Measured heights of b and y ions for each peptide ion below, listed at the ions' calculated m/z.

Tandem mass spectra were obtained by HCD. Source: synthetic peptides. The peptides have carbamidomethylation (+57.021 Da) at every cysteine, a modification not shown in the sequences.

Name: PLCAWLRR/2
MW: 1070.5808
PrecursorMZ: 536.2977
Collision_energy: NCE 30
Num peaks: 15
175.119 999 y1
211.144 520 b2
331.220 33 y2
371.175 342 b3
431.229 331 y6++
442.212 154 b4
444.304 61 y3
487.771 453 y7++
628.291 44 b5
630.383 106 y4
701.421 194 y5
741.375 52 b6
861.451 283 y6
897.476 603 b7
974.535 49 y7

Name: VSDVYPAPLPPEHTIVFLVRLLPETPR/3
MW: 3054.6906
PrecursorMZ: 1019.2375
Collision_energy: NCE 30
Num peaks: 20
175.119 30 y1
187.108 38 b2
272.172 27 y2
302.135 243 b3
401.203 148 b4
564.266 74 b5
599.315 25 y5
661.319 11 b6
712.399 7 y6
732.356 24 b7
827.506 8 y14++
896.036 34 y15++
942.493 21 b9
1009.083 72 y17++
1057.610 594 y18++
1114.152 34 y19++
1162.678 501 y20++
1198.197 104 y21++
1246.723 999 y22++
1328.255 103 y23++

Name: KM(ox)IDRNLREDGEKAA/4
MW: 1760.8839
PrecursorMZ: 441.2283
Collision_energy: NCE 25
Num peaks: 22
161.092 273 y2
289.187 25 y3
330.679 30 b5++
348.531 19 b8+++
387.700 24 b6++
391.545 16 b9+++
420.221 440 y11+++
429.887 676 b10+++
438.215 38 y8++
458.564 41 y12+++
475.251 232 y5
491.909 136 b12+++
494.757 44 y9++
496.258 272 y13+++
504.249 85 b4
534.607 695 b13+++
545.270 999 y14+++
551.778 48 y10++
558.286 323 b14+++
644.327 38 b10++
737.359 161 b12++
801.407 20 b13++

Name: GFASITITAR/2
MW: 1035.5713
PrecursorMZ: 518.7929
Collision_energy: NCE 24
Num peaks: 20
175.119 23 y1
205.097 502 b2
246.156 43 y2
276.134 267 b3
281.171 4 y5++
337.713 35 y6++
347.204 148 y3
363.166 144 b4
381.229 14 y7++
416.748 47 y8++
460.288 207 y4
476.250 47 b5
490.282 10 y9++
561.336 999 y5
577.298 21 b6
674.420 352 y6
690.382 5 b7
761.452 641 y7
791.430 4 b8
832.489 580 y8

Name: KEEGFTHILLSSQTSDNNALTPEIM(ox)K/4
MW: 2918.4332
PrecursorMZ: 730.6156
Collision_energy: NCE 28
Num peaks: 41
147.113 64 y1
294.148 136 y2
317.167 188 y5++
367.691 103 y6++
387.187 18 b3
390.217 41 b10+++
407.232 102 y3
415.196 157 b7++
424.233 18 y7++
444.209 13 b4
471.738 236 b8++
524.607 21 b14+++
528.280 276 b9++
536.275 36 y4
584.822 271 b10++
628.338 128 b11++
629.974 38 b17+++
633.328 999 y5
667.989 378 b18+++
671.854 60 b12++
691.668 675 b19+++
692.325 410 b6
725.348 128 y13++
734.375 786 y6
735.883 180 b13++
763.045 24 b21+++
786.407 167 b14++
829.384 85 b7
829.923 77 b15++
847.459 624 y7
887.436 160 b16++
918.496 193 y8
942.468 48 b8
944.458 143 b17++
989.494 40 y18++
1001.479 119 b18++
1032.539 46 y9
1036.998 204 b19++
1055.552 53 b9
1093.540 28 b20++
1168.636 34 b10

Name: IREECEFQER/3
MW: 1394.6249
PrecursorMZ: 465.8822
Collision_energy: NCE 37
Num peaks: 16
175.119 649 y1
264.642 42 b4++
270.192 180 b2
290.148 33 y4++
304.162 360 y2
344.658 29 b5++
399.235 179 b3
432.220 982 y3
528.278 849 b4
579.289 999 y4
641.778 57 y9++
688.308 306 b5
708.331 245 y5
817.351 338 b6
868.362 26 y6
964.419 11 b7

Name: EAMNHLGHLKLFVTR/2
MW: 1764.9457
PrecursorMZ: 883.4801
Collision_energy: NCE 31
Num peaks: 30
175.119 197 y1
201.087 92 b2
276.167 108 y2
332.127 31 b3
375.235 118 y3
446.170 31 b4
522.303 182 y4
583.229 368 b5
592.369 50 y10++
635.388 198 y5
660.899 328 y11++
696.313 324 b6
717.920 223 y12++
745.900 16 b13++
753.335 104 b7
763.482 233 y6
783.440 193 y13++
818.959 144 y14++
876.567 275 y7
890.394 96 b8
1003.478 94 b9
1013.625 266 y8
1070.647 999 y9
1131.573 58 b10
1183.731 437 y10
1244.657 14 b11
1320.790 100 y11
1391.725 38 b12
1434.833 42 y12
1490.794 15 b13

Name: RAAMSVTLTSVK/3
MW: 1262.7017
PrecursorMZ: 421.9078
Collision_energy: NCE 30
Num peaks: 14
147.113 443 y1
246.181 141 y2
299.183 287 b3
324.700 21 y6++
333.213 169 y3
359.189 63 b7++
430.223 321 b4
434.261 573 y4
517.255 999 b5
547.345 351 y5
616.324 369 b6
648.393 864 y6
717.371 87 b7
834.493 31 y8

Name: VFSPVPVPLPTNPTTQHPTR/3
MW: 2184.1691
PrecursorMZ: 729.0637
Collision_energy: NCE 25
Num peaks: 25
247.144 141 b2
334.176 99 b3
373.219 33 y3
431.229 37 b4
469.246 43 y8++
510.278 19 y4
526.268 24 y9++
530.297 95 b5
625.318 212 y11++
638.337 6 y5
681.860 15 y12++
726.419 24 b7
730.386 701 y13++
739.385 14 y6
779.920 54 y14++
828.447 999 y15++
877.981 69 y16++
926.507 276 y17++
936.555 8 b9
937.485 75 y8
970.023 261 y18++
1051.528 15 y9
1249.628 110 y11
1459.765 62 y13
1655.886 7 y15

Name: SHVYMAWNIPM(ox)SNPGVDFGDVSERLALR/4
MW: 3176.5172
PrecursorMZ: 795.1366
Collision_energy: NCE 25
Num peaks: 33
175.119 33 y1
225.098 39 b2
324.167 49 b3
345.157 9 b6++
438.197 57 b7++
472.288 26 y8++
487.230 45 b4
495.219 78 b8++
544.290 52 y15+++
551.761 38 b9++
558.312 10 y10++
618.270 63 b5
631.846 62 y11++
689.308 223 b6
692.677 757 y19+++
717.321 7 b12++
730.372 52 y20+++
738.894 17 y13++
767.405 53 y14++
768.386 25 y21+++
815.931 359 y15++
872.952 53 y16++
875.387 126 b7
916.469 126 y17++
943.568 19 y8
989.430 393 b8
989.986 43 y18++
1038.513 999 y19++
1095.055 13 y20++
1102.514 193 b9
1115.617 9 y10
1152.076 12 y21++
1262.685 25 y11

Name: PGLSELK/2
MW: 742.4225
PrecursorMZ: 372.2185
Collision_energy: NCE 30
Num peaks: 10
147.113 386 y1
155.081 339 b2
260.197 472 y2
268.166 126 b3
355.198 67 b4
389.239 34 y3
476.271 234 y4
484.240 156 b5
589.356 191 y5
646.377 999 y6

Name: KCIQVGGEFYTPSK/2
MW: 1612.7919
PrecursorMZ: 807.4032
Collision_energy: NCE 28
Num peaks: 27
147.113 85 y1
234.145 75 y2
289.133 193 b2
331.198 999 y3
402.217 68 b3
432.245 217 y4
510.253 27 b9++
530.276 52 b4
595.309 74 y5
629.344 199 b5
642.308 42 b11++
686.365 42 b6
734.350 18 b13++
742.377 80 y6
743.356 111 y13++
871.420 31 y7
872.429 103 b8
928.441 107 y8
985.463 614 y9
1019.498 77 b9
1084.531 324 y10
1182.561 128 b10
1212.589 233 y11
1283.609 430 b11
1325.674 267 y12
1467.694 47 b13
1485.704 206 y13